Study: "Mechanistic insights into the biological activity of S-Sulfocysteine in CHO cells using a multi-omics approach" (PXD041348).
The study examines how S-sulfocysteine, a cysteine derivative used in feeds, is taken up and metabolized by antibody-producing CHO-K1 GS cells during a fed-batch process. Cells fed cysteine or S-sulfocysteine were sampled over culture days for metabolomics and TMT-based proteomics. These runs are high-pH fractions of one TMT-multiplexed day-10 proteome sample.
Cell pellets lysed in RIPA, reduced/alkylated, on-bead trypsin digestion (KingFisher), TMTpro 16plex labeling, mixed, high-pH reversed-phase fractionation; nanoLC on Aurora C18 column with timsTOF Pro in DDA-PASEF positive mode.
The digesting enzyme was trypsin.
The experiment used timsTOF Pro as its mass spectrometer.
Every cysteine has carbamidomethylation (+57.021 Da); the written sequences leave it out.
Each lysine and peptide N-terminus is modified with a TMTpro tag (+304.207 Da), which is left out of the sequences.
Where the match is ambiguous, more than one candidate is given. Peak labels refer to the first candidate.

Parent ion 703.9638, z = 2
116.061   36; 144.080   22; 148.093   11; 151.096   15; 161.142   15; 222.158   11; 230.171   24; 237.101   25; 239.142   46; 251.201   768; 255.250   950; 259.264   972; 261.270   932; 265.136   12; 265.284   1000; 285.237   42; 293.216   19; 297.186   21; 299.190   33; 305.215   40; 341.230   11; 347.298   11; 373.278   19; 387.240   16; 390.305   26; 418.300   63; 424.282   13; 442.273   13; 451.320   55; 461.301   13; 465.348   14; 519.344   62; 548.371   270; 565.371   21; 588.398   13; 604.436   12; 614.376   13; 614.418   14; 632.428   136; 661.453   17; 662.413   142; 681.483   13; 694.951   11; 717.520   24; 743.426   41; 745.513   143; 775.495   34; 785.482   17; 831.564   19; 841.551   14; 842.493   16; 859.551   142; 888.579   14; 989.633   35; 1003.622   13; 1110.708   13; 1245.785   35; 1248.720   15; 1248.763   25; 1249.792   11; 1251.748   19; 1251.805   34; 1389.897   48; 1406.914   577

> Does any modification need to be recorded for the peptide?
None.

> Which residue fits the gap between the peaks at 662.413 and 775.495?
The interval measures 113.082 and matches leucine or isoleucine (L/I), residue mass 113.084.

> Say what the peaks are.
mz,ion
451.32,y1 +K
548.37,y2 +P
662.41,y3 +N
775.50,y4 +L
888.58,y5 +L
989.63,y6 +T
418.30,b1 +L
519.34,b2 +T
632.43,b3 +L
745.51,b4 +L
859.55,b5 +N
614.42,b3-H2O
841.55,b5-H2O
390.31,a1
604.44,a3
717.52,a4
831.56,a5
694.95,precursor-H2O++
1406.91,precursor
305.22,intact tag

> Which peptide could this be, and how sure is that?
LTLLNPK 98%